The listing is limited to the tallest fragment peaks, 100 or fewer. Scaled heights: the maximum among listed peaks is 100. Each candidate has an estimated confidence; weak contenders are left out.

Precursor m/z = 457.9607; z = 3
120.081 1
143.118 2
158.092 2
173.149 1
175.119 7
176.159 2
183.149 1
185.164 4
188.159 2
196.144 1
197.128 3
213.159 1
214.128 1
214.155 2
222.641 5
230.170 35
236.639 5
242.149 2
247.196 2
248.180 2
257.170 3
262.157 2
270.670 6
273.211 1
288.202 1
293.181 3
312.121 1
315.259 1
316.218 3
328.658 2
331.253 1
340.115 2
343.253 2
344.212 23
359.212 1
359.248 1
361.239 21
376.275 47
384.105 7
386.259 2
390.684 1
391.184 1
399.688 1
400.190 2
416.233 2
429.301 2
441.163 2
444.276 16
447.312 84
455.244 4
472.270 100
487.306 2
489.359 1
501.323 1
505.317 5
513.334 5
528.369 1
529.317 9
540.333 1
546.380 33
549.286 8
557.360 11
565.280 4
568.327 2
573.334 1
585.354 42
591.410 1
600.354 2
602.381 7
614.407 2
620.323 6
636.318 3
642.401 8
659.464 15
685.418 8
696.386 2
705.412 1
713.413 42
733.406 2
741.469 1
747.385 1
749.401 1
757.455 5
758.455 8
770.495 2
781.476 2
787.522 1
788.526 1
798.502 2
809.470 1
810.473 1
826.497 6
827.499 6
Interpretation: [+229.1629]-NQLQLVAK[+229.1629] (secure, 99%)
Elemental formula: C56[13C]8H112N14[15N]2O16
Precursor mass error: -3.5 ppm
Bond coverage: 7 of 7
Protein: Dihydrolipoamide acetyltransferase component of pyruvate dehydrogenase complex (Dbct, Q9VXY3)
Location: 273-280
Species: Drosophila melanogaster
Measured neutral mass: 1370.860 Da
Fragment annotation: 185.164 (int. LV-CO), 213.159 (int. LV), 214.155 (int. QL-CO), 230.170 (intact tag), 242.149 (int. QL), 316.218 (a1), 344.212 (b1), 359.248 (y1-NH3), 376.275 (y1), 429.301 (y2-H2O), 444.276 (a2), 447.312 (y2), 455.244 (b2-NH3), 472.270 (b2), 528.369 (y3-H2O), 546.380 (y3), 557.360 (a3), 568.327 (b3-NH3), 585.354 (b3), 659.464 (y4), 685.418 (a4), 696.386 (b4-NH3), 713.413 (b4), 770.495 (y5-NH3), 787.522 (y5), 798.502 (a5), 809.470 (b5-NH3), 826.497 (b5), 827.499 (b5 isotope)

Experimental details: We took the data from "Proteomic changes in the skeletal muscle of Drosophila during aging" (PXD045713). Species of origin: Drosophila melanogaster. Sample details: run type: fraction series; strain: w1118; material: thorax (skeletal muscle), male; mixed conditions: age 1 week and 8 weeks; fraction: 2. The proteins underwent trypsin digestion. Mass spectrometer: Orbitrap Fusion. Fragmentation method: HCD.